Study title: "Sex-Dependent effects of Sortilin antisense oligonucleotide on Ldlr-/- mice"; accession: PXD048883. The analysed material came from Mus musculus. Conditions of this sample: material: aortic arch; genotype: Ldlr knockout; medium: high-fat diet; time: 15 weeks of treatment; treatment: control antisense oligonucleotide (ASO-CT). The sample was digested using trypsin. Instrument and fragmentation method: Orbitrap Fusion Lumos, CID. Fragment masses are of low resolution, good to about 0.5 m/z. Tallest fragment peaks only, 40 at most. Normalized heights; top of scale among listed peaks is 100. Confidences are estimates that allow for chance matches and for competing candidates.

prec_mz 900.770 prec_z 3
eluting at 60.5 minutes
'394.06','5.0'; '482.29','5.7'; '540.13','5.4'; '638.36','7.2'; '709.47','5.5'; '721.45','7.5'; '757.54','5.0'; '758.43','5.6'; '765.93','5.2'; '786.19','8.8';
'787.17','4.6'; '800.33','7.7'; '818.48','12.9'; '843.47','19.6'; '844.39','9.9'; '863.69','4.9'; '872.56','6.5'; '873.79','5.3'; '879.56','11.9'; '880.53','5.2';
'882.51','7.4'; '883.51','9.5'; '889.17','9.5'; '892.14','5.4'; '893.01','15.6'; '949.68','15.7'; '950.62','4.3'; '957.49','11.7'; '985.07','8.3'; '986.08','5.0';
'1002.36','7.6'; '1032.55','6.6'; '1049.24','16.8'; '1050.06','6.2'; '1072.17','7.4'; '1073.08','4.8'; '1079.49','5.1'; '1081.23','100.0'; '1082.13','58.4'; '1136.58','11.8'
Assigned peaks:
y4 482.29
y6 +GV 638.36
y7 +A 709.47
y9 +TF 957.49
y14++ 765.93
y20++ 1081.23
y22+++ +YQ[Deamidated] 818.48
b4 540.13
b15++ 872.56
y21-H2O++ 1136.58
Best candidate: C[Carbamidomethyl]SYQ[Deamidated]PTM[Oxidation]EGVHTVHVTFAGVPIPR (prob. 0.80)
Measured neutral mass: 2699.288 Da